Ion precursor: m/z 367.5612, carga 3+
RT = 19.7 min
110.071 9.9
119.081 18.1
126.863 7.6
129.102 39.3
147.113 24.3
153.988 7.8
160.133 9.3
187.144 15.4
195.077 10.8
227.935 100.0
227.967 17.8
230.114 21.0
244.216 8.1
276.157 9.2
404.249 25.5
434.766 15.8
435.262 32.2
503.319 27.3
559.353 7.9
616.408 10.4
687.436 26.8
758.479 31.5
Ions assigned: 147.113 y1+ +K, 276.157 y2+ +E, 404.249 y3+ +K, 503.319 y4+ +V, 616.408 y5+ +I, 687.436 y6+ +A, 758.479 y7+ +A, 129.102 y1-H2O+, 434.766 y8-H2O++, 435.262 y8-NH3++, 187.144 a2+, 230.114 int(TQ)
Leading candidate: LTQAAIVKEK - 99%
Explained intensity: 59% | Cleavages seen: 7 of 9 | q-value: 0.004 | Protein: Peptidyl-prolyl cis-trans isomerase FKBP5 (Fkbp5, Q64378) | Organism: Mus musculus | Order not shown by the fragments: L1-Q3

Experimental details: The study's record names Mus musculus and Heterocephalus glaber. Sample conditions: extract: in-gel tryptic digest. Peptides were generated by digestion with trypsin. Recorded with HCD fragmentation (instrument: Orbitrap Exploris 480).